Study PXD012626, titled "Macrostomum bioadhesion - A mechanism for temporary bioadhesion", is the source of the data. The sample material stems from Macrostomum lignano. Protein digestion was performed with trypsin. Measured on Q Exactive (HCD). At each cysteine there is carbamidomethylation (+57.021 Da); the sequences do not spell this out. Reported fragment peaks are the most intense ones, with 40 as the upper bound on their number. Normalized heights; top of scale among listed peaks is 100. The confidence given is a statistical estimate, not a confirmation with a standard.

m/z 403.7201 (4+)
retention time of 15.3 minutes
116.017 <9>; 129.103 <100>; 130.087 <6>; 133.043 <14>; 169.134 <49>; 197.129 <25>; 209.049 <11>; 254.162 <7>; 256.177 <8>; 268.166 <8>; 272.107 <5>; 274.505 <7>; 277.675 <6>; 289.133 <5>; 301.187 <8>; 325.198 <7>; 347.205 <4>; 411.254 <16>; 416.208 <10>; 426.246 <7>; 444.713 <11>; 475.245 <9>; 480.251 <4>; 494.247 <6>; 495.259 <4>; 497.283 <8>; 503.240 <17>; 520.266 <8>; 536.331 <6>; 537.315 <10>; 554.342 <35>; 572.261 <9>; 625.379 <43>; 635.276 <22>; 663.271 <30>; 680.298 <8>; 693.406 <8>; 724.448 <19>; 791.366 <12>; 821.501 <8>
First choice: RVCSCKPVAPRPGK, 99%
Cleavages seen: 9 of 13
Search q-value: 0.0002
Stretches of unproven order: R1-V2, P10-R11, P12-K14
Fragment annotation: {"129.103": "y1-18", "130.087": "y1-17", "133.043": "immonium C(cam)", "169.134": "internal PV-28", "197.129": "internal PV", "254.162": "internal PR", "256.177": "b2", "268.166": "internal PVA", "274.505": "y8^3", "277.675": "y5^2", "289.133": "internal CK", "301.187": "y3", "325.198": "internal APR", "411.254": "y8^2", "416.208": "b3", "444.713": "b7^2", "475.245": "a4", "494.247": "b8^2", "503.240": "b4", "537.315": "y5-17", "554.342": "y5", "625.379": "y6", "635.276": "a5", "663.271": "b5", "724.448": "y7", "791.366": "b6", "821.501": "y8"}